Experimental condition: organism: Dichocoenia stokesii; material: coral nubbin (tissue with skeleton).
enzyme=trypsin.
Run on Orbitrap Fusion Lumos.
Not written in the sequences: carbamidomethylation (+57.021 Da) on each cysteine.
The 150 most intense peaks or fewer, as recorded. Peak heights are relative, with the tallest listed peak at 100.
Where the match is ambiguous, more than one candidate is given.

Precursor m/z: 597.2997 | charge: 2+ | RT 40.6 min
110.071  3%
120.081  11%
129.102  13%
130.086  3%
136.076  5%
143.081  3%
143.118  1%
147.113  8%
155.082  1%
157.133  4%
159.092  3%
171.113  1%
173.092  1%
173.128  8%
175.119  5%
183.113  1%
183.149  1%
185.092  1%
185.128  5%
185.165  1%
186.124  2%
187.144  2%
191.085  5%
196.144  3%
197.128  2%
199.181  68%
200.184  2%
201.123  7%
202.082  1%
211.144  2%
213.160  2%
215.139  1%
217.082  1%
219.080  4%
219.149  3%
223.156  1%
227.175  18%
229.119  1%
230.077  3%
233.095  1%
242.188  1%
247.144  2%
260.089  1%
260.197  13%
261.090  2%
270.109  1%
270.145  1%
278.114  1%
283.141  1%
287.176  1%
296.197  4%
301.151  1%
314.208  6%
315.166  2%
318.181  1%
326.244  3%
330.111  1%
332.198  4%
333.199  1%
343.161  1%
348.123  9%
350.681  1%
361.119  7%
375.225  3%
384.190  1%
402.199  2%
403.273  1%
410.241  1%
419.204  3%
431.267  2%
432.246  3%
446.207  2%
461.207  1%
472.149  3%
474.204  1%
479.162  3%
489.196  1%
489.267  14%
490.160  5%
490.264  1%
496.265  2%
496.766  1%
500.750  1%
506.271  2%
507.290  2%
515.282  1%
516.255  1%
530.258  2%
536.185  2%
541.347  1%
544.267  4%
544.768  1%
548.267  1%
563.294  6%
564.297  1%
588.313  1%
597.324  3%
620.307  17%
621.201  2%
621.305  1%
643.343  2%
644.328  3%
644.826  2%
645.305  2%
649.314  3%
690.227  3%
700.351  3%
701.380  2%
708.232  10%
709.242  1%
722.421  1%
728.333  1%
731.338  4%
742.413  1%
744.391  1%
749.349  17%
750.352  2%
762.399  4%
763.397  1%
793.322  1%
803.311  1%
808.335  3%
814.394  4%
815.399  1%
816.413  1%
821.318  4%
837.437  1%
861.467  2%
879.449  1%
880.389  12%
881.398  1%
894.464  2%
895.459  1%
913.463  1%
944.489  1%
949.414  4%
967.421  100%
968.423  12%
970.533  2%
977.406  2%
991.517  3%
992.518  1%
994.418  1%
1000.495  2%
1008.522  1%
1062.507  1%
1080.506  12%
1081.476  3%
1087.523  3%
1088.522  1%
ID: IISMEMGGDIK (prob. 0.99)
Modifications: none | Elemental formula: C50H88N12O17S2 | Share of listed intensity explained: 62% | Bonds covered: 10 of 10 | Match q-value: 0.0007
Peak annotations: y1-H2O 129.10; y1-NH3 130.09; y1 147.11; internal IS-CO 173.13; internal IS-H2O 183.11; internal SM-CO 191.09; a2 199.18; a2 isotope 200.18; internal IS 201.12; internal SM 219.08; b2 227.18; internal DI 229.12; internal GGD 230.08; internal ME-CO 233.10; y2-H2O 242.19; y2 260.20; internal ME 261.09; b3-H2O 296.20; b3 314.21; internal SME-H2O 330.11; internal GGDI 343.16; internal SME 348.12; internal MGGD 361.12; y3 375.23; y4 432.25; internal ISME 461.21; internal SMEM 479.16; y5 489.27; y6 620.31; y6 isotope 621.31; y7-H2O 731.34; y7 749.35; y7 isotope 750.35; y8 880.39; y8 isotope 881.40; y9-H2O 949.41; y9 967.42; y9 isotope 968.42; y10 1080.51